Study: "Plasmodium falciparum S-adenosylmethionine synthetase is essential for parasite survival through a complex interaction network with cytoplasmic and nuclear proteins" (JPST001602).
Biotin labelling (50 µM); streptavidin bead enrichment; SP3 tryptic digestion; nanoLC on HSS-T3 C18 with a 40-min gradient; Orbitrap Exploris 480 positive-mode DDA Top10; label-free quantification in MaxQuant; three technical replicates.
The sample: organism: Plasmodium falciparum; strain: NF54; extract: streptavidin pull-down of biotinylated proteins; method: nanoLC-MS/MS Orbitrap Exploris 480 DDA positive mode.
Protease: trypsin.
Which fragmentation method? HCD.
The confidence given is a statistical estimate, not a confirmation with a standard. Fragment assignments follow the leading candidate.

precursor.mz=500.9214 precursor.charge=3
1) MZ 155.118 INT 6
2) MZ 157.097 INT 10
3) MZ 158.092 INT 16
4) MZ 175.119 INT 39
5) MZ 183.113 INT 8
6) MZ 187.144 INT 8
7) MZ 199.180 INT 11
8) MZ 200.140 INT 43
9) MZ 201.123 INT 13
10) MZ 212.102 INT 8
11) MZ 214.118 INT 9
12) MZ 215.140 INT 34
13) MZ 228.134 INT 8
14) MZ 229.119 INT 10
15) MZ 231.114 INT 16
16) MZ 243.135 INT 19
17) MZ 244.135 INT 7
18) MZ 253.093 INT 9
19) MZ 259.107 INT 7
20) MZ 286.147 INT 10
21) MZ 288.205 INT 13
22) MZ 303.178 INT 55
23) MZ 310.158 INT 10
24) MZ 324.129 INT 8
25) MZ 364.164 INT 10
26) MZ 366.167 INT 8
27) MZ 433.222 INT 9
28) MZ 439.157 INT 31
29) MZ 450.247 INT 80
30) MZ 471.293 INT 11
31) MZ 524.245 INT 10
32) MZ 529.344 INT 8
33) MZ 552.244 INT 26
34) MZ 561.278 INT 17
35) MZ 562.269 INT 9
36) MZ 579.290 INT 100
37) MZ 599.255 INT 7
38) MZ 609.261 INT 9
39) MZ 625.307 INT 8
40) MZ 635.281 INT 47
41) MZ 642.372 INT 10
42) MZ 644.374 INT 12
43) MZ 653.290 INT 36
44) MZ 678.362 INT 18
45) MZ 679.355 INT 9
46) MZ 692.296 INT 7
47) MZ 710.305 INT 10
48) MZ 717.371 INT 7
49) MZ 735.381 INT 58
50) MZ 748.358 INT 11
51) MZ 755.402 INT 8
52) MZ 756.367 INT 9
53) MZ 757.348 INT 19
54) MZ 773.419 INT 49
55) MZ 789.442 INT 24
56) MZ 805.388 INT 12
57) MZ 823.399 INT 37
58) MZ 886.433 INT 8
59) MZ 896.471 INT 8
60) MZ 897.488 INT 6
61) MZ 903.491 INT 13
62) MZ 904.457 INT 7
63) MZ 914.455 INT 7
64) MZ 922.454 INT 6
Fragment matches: y1 +R = 175.119, y3 +GA = 303.178, y4 +F = 450.247, y5 +E = 579.290, y6 +V = 678.362, y7 +G = 735.381, b3 +ADH = 324.129, b4 +D = 439.157, b5 +L = 552.244, b6 +T = 653.290, b8 +IG = 823.399, b9 +V = 922.454, y1-NH3 = 158.092, y3-NH3 = 286.147, y4-NH3 = 433.222, y5-H2O = 561.278, y5-NH3 = 562.269, y7-H2O = 717.371, b6-H2O = 635.281, b7-H2O = 748.358, b8-H2O = 805.388, b9-H2O = 904.457, a5 = 524.245, internal GV = 157.097, internal LT-CO = 187.144, internal DL-CO = 201.123, internal LT = 215.140, internal DL = 229.119, internal DH = 253.093
Assignment: ADHDLTIGVEFGAR
Conf.: 99%
Also possible: n/a
Modifications: none | Molecular formula: C65H101N19O22 | Calculated mass: 1499.7369 Da | Explained intensity: 63% | Measured neutral mass: 1499.742 Da | Residues whose order the peaks leave open: A1-H3, G12-A13